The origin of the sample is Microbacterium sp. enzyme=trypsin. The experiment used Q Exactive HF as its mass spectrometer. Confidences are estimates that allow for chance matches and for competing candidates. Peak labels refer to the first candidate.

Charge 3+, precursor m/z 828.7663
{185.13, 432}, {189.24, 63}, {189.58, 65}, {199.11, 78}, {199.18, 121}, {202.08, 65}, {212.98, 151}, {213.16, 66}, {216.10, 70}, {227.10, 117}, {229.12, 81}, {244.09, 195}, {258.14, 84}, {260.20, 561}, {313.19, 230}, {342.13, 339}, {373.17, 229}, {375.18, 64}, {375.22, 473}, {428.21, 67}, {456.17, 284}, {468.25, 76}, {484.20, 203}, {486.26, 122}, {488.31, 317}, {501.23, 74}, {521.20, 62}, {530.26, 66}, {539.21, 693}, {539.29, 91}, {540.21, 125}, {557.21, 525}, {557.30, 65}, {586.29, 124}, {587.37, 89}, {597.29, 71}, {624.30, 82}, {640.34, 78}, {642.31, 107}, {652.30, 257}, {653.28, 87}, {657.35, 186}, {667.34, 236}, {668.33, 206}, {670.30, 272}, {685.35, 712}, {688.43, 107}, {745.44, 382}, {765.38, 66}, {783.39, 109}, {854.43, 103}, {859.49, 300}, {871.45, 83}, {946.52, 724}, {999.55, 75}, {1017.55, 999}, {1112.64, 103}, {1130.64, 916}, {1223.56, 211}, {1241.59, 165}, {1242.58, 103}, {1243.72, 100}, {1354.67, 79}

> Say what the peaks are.
260.20 (y2) | 375.22 (y3) | 488.31 (y4) | 587.37 (y5) | 688.43 (y6) | 745.44 (y7) | 859.49 (y8) | 946.52 (y9) | 1017.55 (y10) | 1130.64 (y11) | 1243.72 (y12) | 185.13 (b2) | 313.19 (b3) | 428.21 (b4) | 586.29 (b6) | 685.35 (b7) | 1354.67 (b13) | 999.55 (y10-18) | 1112.64 (y11-18) | 667.34 (b7-18) | 668.33 (b7-17) | 765.38 (b8-17) | 1223.56 (b12-18) | 199.11 (int(PE-28)) | 202.08 (int(SN)) | 213.16 (int(VI)) | 216.10 (int(NT)) | 227.10 (int(PE)) | 229.12 (int(ID)) | 244.09 (int(QD)) | 258.14 (int(TGV)) | 342.13 (int(PED)) | 373.17 (int(DTGV)) | 456.17 (int(PEDN)) | 670.30 (int(PEDNTI))

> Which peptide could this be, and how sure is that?
LAQDTGVPEDNTIIASNGTVIDLK, 99%

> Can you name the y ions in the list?
y2, y3, y4, y5, y6, y7, y8, y9, y10, y11 and y12.